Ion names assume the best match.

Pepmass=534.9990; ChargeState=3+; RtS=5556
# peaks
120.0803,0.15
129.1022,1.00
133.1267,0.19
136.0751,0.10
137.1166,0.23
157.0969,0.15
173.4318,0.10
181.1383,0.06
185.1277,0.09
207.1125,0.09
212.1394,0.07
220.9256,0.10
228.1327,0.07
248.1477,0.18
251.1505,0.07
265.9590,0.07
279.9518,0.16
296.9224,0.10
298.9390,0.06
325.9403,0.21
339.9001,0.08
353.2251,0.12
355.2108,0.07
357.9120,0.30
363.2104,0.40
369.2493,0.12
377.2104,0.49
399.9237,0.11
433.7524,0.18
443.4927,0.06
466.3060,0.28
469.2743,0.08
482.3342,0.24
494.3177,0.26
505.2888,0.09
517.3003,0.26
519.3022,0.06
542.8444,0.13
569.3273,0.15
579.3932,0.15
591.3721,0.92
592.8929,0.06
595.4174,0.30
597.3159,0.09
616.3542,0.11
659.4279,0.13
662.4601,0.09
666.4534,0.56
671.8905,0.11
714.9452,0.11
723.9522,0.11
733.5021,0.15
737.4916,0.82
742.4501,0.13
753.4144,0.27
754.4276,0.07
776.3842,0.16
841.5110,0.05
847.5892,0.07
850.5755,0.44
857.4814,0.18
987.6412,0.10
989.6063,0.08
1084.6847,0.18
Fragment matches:
  185.1277 y1 +R[Label:13C(6)15N(4)]
  369.2493 y3 +LA
  482.3342 y4 +I
  595.4174 y5 +L
  666.4534 y6 +A
  737.4916 y7 +A
  850.5755 y8 +L
  987.6412 y9 +H
  494.3177 y9^2
  1084.6847 y10 +P
  542.8444 y10^2
  591.3721 y11^2 +P
  659.4279 y12^2 +K[Label:13C(6)15N(2)]
  723.9522 y13^2 +E
  157.0969 b2 +GV
  519.3022 b5 +EK[Label:13C(6)15N(2)]P
  616.3542 b6 +P
  753.4144 b7 +H
  377.2104 b7^2
  433.7524 b8^2 +L
  469.2743 b9^2 +A
  714.9452 y13-H2O^2
  251.1505 b5-H2O^2
  129.1022 a2
  363.2104 EK[Label:13C(6)15N(2)]P internal
Suggested sequence: GVEK[Label:13C(6)15N(2)]PPHLAALILAR[Label:13C(6)15N(4)] (almost certain, 99%)
Modifications: a heavy SILAC label on K4 and a heavy SILAC label on R15
Molecular formula: C61[13C]12H125N15[15N]6O18
Calculated monoisotopic mass: 1601.9736 Da
Precursor mass error: +1.0 ppm
Explained intensity: 60%
Bonds covered: 12 of 14
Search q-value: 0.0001
Protein's organism: Homo sapiens

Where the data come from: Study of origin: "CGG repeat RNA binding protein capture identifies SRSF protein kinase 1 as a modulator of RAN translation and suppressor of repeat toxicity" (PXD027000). The sample comes from Homo sapiens. The protein sample was treated with trypsin for digestion. Instrument: Orbitrap Fusion, HCD.